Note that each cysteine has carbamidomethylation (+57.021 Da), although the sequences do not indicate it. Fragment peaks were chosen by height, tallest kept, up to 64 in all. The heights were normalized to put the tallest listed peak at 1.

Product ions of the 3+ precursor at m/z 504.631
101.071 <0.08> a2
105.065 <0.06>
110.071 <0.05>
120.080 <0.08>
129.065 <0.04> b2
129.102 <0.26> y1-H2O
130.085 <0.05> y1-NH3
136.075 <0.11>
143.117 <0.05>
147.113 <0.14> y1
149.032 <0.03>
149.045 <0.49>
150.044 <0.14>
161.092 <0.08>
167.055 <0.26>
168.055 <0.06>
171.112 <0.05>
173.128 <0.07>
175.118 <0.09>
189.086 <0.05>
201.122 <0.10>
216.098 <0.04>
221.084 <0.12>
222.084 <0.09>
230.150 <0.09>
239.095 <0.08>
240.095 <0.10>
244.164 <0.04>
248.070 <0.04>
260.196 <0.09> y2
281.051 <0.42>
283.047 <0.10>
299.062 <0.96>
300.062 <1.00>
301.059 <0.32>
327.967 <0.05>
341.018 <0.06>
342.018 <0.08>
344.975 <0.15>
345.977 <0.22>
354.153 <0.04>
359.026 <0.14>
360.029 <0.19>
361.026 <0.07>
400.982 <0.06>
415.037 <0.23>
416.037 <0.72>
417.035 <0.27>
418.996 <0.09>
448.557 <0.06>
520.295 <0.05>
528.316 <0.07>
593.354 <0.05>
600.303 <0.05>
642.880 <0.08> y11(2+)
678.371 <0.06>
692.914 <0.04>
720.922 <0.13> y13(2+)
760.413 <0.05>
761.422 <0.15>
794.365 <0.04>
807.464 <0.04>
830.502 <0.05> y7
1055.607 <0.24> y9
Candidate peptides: {"AGVTKPQTNLLELK": "high"}
Backbone bonds with an ion: 7 of 13 | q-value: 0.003 | Protein: Sperm-associated microtubule inner protein 4 (SPMIP4, Q8N865) | Residues: 532-545 | Observed mass: 1510.871 Da | Residues the ladder does not order: T4-K5, P6-Q7, T8-E12

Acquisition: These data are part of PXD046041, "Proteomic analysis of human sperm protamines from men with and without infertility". Organism of origin: Homo sapiens. The study assesses protamine isoforms and post-translational modifications in human sperm to find how they differ in infertile men with reduced sperm motility or low sperm count. Sperm from fertile normozoospermic men, infertile asthenozoospermic men and infertile oligoasthenoteratozoospermic men were analysed by top-down and bottom-up LC-MS. These bottom-up runs digest gel-isolated protamine bands with trypsin, chymotrypsin or elastase. Sample conditions: material: sperm; extract: acid-extracted protamines, gel bands of protamine 1 and 2. enzyme=trypsin. The spectra were recorded on Orbitrap Fusion Lumos.